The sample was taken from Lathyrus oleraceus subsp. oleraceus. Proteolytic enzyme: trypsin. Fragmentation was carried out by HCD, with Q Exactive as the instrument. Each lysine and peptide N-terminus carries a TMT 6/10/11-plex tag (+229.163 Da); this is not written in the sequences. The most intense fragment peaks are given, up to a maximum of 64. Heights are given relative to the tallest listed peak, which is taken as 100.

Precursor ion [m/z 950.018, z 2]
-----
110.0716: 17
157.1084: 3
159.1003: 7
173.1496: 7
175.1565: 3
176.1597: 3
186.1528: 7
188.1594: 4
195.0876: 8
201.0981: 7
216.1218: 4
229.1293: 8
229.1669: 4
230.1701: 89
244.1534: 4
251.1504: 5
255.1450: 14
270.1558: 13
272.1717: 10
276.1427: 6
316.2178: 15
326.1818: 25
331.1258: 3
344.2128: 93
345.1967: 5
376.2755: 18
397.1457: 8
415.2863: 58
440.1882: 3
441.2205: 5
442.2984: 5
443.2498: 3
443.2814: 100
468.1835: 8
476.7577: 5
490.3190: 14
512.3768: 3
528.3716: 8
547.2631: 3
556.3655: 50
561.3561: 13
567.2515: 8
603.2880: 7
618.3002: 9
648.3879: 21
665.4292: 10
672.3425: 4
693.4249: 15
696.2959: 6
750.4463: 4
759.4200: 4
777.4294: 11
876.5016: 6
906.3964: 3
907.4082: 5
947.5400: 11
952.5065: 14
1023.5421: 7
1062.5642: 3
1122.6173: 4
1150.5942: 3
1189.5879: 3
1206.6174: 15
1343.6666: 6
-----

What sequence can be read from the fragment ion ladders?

For the precursor at m/z 950.018 in charge state 2+, the neutral mass is 1898.021 Da.

Reading from the C-terminal end, the y series starts at water plus a proton (19.018):
y1 376.2755: +357.2577 = K(+229.16)
y2 490.3190: +114.0435 = N
y3 561.3561: +71.0371 = A
y4 648.3879: +87.0318 = S
y5 777.4294: +129.0415 = E
y6 876.5016: +99.0722 = V
y7 947.5400: +71.0384 = A
y8 1062.5642: +115.0242 = D
y10 1206.6174: +144.0532 = a gap that may be G + S (this step gives no order)
y11 1343.6666: +137.0492 = H
Going from the last y ion to the whole peptide (MH+): 555.36 = an open gap

b series, read from the N-terminus, beginning at a proton (1.007):
b1 344.2128: +343.2055 = N with the terminal +229.16
b2 443.2814: +99.0686 = V
b3 556.3655: +113.0841 = L/I
b4 693.4249: +137.0594 = H
b5 750.4463: +57.0214 = G
b7 952.5065: +202.0602 = a gap that may be A + M, or C + V, or D + S (this step gives no order)
b8 1023.5421: +71.0356 = A
b9 1122.6173: +99.0752 = V

Between the cleavages of b 750.4463 and y 1062.5642, by the precursor mass: 87.03 = S

Peptide: NVIHGSDAVESANK | calculated mass: 1898.026 Da. Telling L from I takes more than these masses.

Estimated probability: 0.99
What each peak is:
110.0716: immonium H
195.0876: int HG
230.1701: cleaved tag
251.1504: int IH
316.2178: a1
331.1258: int GSDA
344.2128: b1
376.2755: y1
397.1457: int HGSD
415.2863: a2
443.2814: b2
476.7577: b7^2+
490.3190: y2
528.3716: a3
556.3655: b3
561.3561: y3
648.3879: y4
665.4292: a4
672.3425: y11^2+
693.4249: b4
750.4463: b5
759.4200: y5-18
777.4294: y5
876.5016: y6
947.5400: y7
952.5065: b7
1023.5421: b8
1062.5642: y8
1122.6173: b9
1189.5879: y10-17
1206.6174: y10
1343.6666: y11